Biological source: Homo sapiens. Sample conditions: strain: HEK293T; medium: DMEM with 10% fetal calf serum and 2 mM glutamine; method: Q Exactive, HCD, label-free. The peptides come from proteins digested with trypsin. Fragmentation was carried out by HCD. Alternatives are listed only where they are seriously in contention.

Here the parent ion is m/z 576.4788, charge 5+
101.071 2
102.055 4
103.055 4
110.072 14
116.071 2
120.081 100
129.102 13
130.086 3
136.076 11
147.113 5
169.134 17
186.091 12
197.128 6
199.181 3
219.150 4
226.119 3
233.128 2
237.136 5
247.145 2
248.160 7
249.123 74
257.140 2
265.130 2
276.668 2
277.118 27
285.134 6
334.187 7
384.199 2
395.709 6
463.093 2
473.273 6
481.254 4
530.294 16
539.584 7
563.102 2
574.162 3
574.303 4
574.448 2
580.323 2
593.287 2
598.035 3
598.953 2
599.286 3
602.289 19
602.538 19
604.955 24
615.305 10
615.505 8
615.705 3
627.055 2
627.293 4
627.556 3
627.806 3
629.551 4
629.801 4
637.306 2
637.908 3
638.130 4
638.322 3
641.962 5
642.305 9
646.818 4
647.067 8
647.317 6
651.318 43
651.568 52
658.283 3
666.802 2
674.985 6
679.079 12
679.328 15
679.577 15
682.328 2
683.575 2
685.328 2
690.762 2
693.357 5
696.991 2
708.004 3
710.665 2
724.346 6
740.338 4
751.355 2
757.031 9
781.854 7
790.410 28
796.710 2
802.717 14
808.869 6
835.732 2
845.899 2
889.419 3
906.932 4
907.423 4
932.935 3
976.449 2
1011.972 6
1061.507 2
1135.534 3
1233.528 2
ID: FEPVHFVASSSKDERQEDPYGPQTK
Match confidence: secure
Runners-up: none
Modifications: none | Theoretical neutral mass: 2877.3570 Da | Precursor mass error: +0.2 ppm | Explained intensity: 59% | Taxon: Homo sapiens | Neutral mass: 2877.358 Da | Order taken from the database: F1-E2, V4-H5, E14-D18, P22-Q23
Assigned peaks: {"101.071": "imm Q", "102.055": "imm E", "110.072": "imm H", "116.071": "y2-NH3^2+", "120.081": "imm F", "129.102": "y1-H2O", "130.086": "y1-NH3", "136.076": "imm Y", "147.113": "y1", "169.134": "int. PV-CO", "197.128": "int. PV", "219.150": "int. FV-CO", "226.119": "int. PQ", "237.136": "y4^2+", "247.145": "int. FV", "248.160": "y2", "249.123": "a2", "257.140": "y5-NH3^2+", "277.118": "b2", "285.134": "int. HF", "334.187": "int. PVH", "395.709": "y7^2+", "473.273": "y4", "481.254": "int. PVHF", "530.294": "y5", "580.323": "int. PVHFV", "593.287": "y15^3+", "651.318": "y11-NH3^2+", "674.985": "y18^3+", "693.357": "y6", "696.991": "b18^3+", "708.004": "y19^3+", "724.346": "y12^2+", "757.031": "y20^3+", "781.854": "y13^2+", "790.410": "y7", "802.717": "b21^3+", "835.732": "y22^3+", "845.899": "y14^2+", "889.419": "y15^2+", "932.935": "y16^2+", "976.449": "y17^2+", "1011.972": "y18^2+", "1061.507": "y19^2+"}